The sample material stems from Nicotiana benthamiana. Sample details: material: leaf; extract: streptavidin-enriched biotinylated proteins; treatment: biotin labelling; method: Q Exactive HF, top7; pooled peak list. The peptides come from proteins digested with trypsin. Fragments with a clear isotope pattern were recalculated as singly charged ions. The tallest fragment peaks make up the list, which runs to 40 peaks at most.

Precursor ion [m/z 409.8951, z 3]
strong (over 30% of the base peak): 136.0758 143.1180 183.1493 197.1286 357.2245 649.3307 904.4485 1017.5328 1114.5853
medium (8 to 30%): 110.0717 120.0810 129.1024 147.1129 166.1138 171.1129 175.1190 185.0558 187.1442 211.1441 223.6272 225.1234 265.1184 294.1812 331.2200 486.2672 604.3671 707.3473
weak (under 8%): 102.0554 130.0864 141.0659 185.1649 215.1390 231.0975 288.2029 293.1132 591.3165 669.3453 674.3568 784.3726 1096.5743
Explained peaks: 102.06 -> imm. E | 166.11 -> y_2++ | 175.12 -> y_1+ | 183.15 -> a_2+ | 211.14 -> b_2+ | 223.63 -> y_3++ | 331.22 -> y_2+ | 669.35 -> int. PITELD | 674.36 -> y_5+ | 904.45 -> y_7+ | 1017.53 -> y_8+ | 1096.57 -> y_9-H2O+ | 1114.59 -> y_9+
Candidate sequences:
1) IPITELDDRR (prob. 99%)
PTMs: none
Chemical formula: C52H90N16O18
Calculated mass: 1226.6619 Da
Mass error: +1.3 ppm
Cleavages seen: 7 of 9
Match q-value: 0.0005
Stretches of unproven order: T4-E5, L6-D7